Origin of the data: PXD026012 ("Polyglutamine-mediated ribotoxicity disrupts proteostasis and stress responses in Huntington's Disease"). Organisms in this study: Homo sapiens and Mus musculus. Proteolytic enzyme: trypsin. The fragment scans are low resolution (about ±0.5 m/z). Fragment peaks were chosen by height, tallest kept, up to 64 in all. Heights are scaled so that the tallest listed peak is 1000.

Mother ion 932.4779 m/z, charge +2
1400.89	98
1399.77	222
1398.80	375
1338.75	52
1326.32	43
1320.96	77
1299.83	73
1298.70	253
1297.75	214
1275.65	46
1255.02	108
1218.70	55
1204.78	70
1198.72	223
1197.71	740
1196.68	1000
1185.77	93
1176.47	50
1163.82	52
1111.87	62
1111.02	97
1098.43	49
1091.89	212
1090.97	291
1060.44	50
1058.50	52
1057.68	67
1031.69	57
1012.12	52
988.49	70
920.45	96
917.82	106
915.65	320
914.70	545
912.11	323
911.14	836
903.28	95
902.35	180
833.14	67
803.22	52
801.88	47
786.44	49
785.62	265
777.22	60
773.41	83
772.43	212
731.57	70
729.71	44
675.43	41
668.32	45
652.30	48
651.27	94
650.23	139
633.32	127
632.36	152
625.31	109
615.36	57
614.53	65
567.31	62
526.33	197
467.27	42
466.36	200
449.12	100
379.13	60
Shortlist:
1. (+43.01)-MYKTTPDVIFVFGFR (confidence 0.50)
2. MYK(+43.01)TTPDVIFVFGFR (confidence 0.35)
3. another sequence or form (confidence 0.15)
Same sequence; the site is what is uncertain.
Labelled peaks for the leading candidate: 1196.68 [y10], 1197.71 [y10 isotope], 1398.80 [y12], 1399.77 [y12 isotope], 1297.75 [y11], 772.43 [y6], 466.36 [b3], 526.33 [y4], 650.23 [b5-H2O], 625.31 [y5], 449.12 [b3-NH3], 773.41 [y6 isotope], 567.31 [b4], 379.13 [y3], 1338.75 [b11], 668.32 [b5], 467.27 [b3 isotope]